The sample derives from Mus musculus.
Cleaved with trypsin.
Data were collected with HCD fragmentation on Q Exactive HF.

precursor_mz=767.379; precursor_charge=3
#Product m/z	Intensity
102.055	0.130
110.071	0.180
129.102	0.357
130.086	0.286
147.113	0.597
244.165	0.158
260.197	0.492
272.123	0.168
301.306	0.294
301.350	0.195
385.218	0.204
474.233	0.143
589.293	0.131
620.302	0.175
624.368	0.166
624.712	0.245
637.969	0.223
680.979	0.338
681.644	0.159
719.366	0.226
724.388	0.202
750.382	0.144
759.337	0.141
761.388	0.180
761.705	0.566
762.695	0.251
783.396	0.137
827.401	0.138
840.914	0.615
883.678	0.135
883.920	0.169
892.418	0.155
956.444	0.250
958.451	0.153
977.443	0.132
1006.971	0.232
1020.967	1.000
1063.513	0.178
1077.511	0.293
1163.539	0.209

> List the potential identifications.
{"LRDNREQQHFLQDCQELK": "very high, 99%"}

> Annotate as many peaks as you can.
ion	m/z
b16++	1020.967
b13++	840.914
y1	147.113
prec-NH3+++	761.705
y2	260.197
y1-H2O	129.102
b17++	1077.511
y1-NH3	130.086
b15++	956.444
y16-H2O++	1006.971
b11++	719.366
b3	385.218
Imm-H	110.071
y5	620.302
b14++	892.418
y15++	958.451
b12++	783.396
b9++	589.293
Imm-E	102.055

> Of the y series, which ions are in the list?
y1, y2, y5 and y15.

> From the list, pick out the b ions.
b3, b9, b11, b12, b13, b14, b15, b16 and b17.